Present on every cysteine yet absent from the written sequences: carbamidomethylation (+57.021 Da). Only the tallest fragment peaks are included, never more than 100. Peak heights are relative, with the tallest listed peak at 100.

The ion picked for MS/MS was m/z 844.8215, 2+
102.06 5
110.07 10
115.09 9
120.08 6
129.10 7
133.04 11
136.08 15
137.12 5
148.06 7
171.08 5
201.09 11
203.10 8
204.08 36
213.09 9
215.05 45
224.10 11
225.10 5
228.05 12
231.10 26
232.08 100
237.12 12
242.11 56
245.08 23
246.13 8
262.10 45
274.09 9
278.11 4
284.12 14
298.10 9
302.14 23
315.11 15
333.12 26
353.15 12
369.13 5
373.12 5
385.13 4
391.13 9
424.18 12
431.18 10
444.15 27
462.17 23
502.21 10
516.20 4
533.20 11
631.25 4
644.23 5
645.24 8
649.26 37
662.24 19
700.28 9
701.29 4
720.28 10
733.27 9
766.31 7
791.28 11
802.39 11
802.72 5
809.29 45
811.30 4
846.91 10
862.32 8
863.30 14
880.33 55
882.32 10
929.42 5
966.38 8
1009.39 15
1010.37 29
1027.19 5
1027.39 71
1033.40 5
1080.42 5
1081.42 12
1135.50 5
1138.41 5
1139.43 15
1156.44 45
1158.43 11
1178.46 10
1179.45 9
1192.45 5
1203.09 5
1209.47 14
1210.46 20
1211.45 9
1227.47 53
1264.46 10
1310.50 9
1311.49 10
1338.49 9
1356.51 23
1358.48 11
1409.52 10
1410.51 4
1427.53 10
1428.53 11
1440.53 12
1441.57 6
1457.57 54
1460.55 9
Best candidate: ACTEAEFACHSYNE
Confidence: 0.99
Precursor mass error: +2.5 ppm | Precursor neutral mass: 1687.628 Da | Order not fixed by the main ion series: A1-C2, H10-S11
Fragment matches: imm E (102.06), imm H (110.07), imm F (120.08), imm C(cam) (133.04), imm Y (136.08), y1+ (148.06), int EA (201.09), int TE-CO (203.10), a2+ (204.08), int TE-H2O (213.09), int HS (225.10), int TE (231.10), b2+ (232.08), y2-NH3+ (245.08), y2+ (262.10), int YN (278.11), int TEA-H2O (284.12), int CH (298.10), int TEA (302.14), b3-H2O+ (315.11), b3+ (333.12), int ACH (369.13), int CTE-H2O (373.12), int CHS (385.13), int CTE (391.13), int TEAE (431.18), b4-H2O+ (444.15), b4+ (462.17), int HSYN (502.21), int FACH (516.20), b5+ (533.20), y5-H2O+ (631.25), b6-H2O+ (644.23), y5+ (649.26), b6+ (662.24), y12-H2O++ (720.28), y6-H2O+ (791.28), y6+ (809.29), y7-H2O+ (862.32), y7-NH3+ (863.30), y7+ (880.33), y8-H2O+ (1009.39), y8-NH3+ (1010.37), y8+ (1027.39), y9-NH3+ (1139.43), y9+ (1156.44), y10-H2O+ (1209.47), y10-NH3+ (1210.46), y10+ (1227.47), b11+ (1264.46), y11-H2O+ (1338.49), y11+ (1356.51), b12-H2O+ (1409.52), b12+ (1427.53), b12+ isotope (1428.53), y12-NH3+ (1440.53), y12+ (1457.57)

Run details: Biological source: Homo sapiens. Sample details: material: prostate tissue, FFPE radical prostatectomy; extract: whole cell protein extract, FASP digest; method: super-SILAC spike-in, SAX fractionation, Q Exactive. The data were collected using HCD fragmentation.